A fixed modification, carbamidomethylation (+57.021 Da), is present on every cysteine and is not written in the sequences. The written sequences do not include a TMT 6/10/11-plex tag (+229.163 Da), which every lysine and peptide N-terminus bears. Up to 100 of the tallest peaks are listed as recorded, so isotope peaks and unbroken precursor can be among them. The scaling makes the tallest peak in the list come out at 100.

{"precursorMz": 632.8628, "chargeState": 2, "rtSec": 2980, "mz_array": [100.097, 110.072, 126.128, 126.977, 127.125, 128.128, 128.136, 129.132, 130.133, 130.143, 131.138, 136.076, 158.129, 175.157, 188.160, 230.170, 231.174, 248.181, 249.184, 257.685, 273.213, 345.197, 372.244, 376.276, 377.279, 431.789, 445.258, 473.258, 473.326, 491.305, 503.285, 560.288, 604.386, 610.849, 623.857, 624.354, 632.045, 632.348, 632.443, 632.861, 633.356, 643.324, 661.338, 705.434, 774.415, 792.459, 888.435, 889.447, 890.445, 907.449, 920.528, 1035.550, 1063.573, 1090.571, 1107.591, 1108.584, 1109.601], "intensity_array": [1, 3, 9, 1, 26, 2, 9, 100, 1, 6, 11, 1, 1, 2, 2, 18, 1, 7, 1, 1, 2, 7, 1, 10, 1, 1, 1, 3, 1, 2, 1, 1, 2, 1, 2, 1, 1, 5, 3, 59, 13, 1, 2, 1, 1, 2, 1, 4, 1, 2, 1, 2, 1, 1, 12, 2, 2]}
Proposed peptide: DQSTIDK
Match probability: 0.99
PTMs: only the fixed ones
Calculated monoisotopic mass: 1263.7076 Da
Precursor error: +2.7 ppm
Cleavages seen: 6 of 6
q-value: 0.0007
Neutral mass: 1263.711 Da
Order not fixed by the main ion series: none
Peak assignments:
mz,ion
376.276,y1
491.305,y2
604.386,y3
705.434,y4
792.459,y5
920.528,y6
345.197,b1
473.258,b2
560.288,b3
661.338,b4
774.415,b5
889.447,b6
643.324,b4-18
445.258,a2
623.857,parent-18^2+
632.861,parent^2+
230.170,intact tag
126.128,reporter ion
127.125,reporter ion
128.128,reporter ion
128.136,reporter ion
129.132,reporter ion
130.133,reporter ion
130.143,reporter ion
131.138,reporter ion
231.174,intact tag isotope
377.279,y1 isotope
624.354,parent-18^2+ isotope
890.445,b6 isotope

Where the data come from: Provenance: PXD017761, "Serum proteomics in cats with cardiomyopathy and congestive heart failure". In terms of species, the sample is from Felis catus. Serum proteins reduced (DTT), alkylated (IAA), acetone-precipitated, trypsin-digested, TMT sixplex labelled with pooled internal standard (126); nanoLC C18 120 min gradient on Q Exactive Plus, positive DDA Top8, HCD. Experimental condition: material: serum. The enzyme used for digestion was trypsin.